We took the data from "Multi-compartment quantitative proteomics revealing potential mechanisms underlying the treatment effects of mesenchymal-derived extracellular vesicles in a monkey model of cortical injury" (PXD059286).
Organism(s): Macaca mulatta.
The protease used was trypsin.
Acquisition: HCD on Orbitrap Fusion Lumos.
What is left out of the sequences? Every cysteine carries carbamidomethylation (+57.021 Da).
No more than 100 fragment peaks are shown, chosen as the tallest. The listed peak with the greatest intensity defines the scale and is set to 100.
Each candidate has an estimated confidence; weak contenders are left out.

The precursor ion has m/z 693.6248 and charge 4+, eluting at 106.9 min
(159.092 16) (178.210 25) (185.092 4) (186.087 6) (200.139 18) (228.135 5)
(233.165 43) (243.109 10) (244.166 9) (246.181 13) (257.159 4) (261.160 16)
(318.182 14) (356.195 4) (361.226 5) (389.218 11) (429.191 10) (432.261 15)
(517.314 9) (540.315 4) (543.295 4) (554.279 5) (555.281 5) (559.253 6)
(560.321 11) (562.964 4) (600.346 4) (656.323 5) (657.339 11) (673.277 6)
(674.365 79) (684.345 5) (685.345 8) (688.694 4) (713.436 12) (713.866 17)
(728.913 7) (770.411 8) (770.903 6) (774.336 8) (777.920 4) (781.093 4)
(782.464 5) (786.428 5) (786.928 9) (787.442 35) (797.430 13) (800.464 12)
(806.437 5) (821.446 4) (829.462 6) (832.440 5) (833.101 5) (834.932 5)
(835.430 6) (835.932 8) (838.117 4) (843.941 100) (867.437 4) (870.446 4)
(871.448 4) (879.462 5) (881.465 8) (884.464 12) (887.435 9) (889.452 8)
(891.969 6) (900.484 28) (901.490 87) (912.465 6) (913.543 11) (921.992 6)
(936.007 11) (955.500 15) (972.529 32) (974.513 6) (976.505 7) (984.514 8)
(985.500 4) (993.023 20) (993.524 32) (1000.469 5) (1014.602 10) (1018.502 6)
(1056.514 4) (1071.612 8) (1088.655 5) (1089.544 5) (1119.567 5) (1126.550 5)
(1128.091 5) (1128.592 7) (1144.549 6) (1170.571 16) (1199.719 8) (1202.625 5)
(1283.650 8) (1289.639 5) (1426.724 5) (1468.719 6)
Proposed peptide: LFGAKPVSLTGKQEDDLANINQWVK, probability 0.99
Mods: none
Molecular formula: C125H199N33O38
Matched intensity: 70%
Backbone bonds with an ion: 18 of 24
Order taken from the database: L1-F2, P6-V7, L9-T10, G11-K12, Q13-E14, V24-K25
Ions assigned: {"246.181": "y2", "432.261": "y3", "560.321": "y4", "674.365": "y5", "787.442": "y6", "901.490": "y7", "972.529": "y8", "1128.091": "y20++", "261.160": "b2", "318.182": "b3", "389.218": "b4", "517.314": "b5", "713.436": "b7", "800.464": "b8", "1014.602": "b10", "1199.719": "b12", "728.913": "b14++", "786.428": "b15++", "843.941": "b16++", "562.964": "b16+++", "900.484": "b17++", "936.007": "b18++", "993.023": "b19++", "543.295": "y4-NH3", "657.339": "y5-NH3", "884.464": "y7-NH3", "955.500": "y8-NH3", "870.446": "y15-H2O++", "1119.567": "y20-NH3++", "782.464": "b8-H2O", "777.920": "b15-NH3++", "834.932": "b16-H2O++", "835.430": "b16-NH3++", "891.969": "b17-NH3++", "984.514": "b19-NH3++", "233.165": "a2", "361.226": "a4", "186.087": "int(AN)", "200.139": "int(AK)", "228.135": "int(NI)", "243.109": "int(NQ)", "257.159": "int(KQ)", "356.195": "int(INQ)", "429.191": "int(NQW)", "159.092": "W immonium", "786.928": "b15++ isotope", "835.932": "b16-NH3++ isotope", "993.524": "b19++ isotope", "1128.592": "y20++ isotope"}